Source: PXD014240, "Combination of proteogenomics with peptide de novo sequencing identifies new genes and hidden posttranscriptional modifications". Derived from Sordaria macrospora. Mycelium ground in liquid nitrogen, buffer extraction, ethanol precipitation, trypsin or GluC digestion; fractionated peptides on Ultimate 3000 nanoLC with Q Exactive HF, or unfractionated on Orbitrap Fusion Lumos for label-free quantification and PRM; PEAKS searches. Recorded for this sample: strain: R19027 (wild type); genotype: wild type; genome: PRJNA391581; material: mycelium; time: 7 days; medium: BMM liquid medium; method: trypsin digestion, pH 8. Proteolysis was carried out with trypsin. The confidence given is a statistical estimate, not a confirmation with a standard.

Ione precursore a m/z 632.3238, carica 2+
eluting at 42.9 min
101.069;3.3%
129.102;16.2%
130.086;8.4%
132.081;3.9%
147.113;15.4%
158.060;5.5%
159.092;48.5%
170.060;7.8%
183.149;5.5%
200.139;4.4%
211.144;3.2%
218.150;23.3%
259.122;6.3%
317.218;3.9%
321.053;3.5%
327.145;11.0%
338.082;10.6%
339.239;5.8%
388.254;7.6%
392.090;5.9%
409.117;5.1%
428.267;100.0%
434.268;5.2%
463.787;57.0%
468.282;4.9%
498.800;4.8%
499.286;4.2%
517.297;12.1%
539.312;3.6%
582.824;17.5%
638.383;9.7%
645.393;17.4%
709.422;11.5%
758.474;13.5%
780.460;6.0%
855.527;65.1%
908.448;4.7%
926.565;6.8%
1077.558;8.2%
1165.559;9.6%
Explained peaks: 147.113 [y1], 218.150 [y2], 317.218 [y3], 388.254 [y4], 517.297 [y5], 645.393 [y6], 758.474 [y7], 855.527 [y8], 428.267 [y8^2+], 926.565 [y9], 463.787 [y9^2+], 1077.558 [y10], 338.082 [b2], 409.117 [b3], 129.102 [y1-18], 130.086 [y1-17], 200.139 [y2-18], 499.286 [y5-18], 183.149 [internal PL-28], 211.144 [internal PL], 339.239 [internal PLK], 468.282 [internal PLKE], 638.383 [internal PLKEAV], 159.092 [imm W]
Possible identities:
* WC[+47.9847]APLKEAVAK (prob. 90%)
Modified residues: trioxidation on C2
Calculated monoisotopic mass: 1262.6329 Da
Error: +0.1 ppm
Intensity explained: 81%
Protein match: DUF1760-domain-containing protein (SMACR_06706, A0A8S8ZS71)
Location: 611-621
Measured neutral mass: 1262.633 Da
Residues whose order the peaks leave open: none